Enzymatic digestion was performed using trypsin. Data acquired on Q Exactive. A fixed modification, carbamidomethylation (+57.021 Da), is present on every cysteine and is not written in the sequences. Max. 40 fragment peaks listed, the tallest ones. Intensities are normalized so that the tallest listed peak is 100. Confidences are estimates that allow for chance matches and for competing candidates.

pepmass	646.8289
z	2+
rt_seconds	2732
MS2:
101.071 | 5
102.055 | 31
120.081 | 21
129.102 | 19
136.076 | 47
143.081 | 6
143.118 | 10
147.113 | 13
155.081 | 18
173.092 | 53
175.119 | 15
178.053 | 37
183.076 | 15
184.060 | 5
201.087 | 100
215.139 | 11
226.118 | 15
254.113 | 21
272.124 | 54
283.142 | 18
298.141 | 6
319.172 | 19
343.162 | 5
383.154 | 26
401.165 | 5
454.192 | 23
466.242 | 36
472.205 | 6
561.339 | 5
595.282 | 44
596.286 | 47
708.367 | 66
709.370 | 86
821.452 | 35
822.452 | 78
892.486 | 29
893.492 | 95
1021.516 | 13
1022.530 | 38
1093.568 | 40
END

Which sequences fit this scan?
EAAEALLEFGSR - 99%

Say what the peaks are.
mz,ion
102.055,a1
120.081,F immonium
143.081,internal AA
173.092,a2
175.119,y1
183.076,b2-18
201.087,b2
254.113,b3-18
272.124,b3
319.172,y3
343.162,internal AAEA
383.154,b4-18
401.165,b4
454.192,b5-18
466.242,y4
472.205,b5
595.282,y5
708.367,y6
821.452,y7
892.486,y8

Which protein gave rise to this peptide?
Phosphomethylpyrimidine kinase (RAM_44000, A0A9R0P6R9), residues 159 to 170.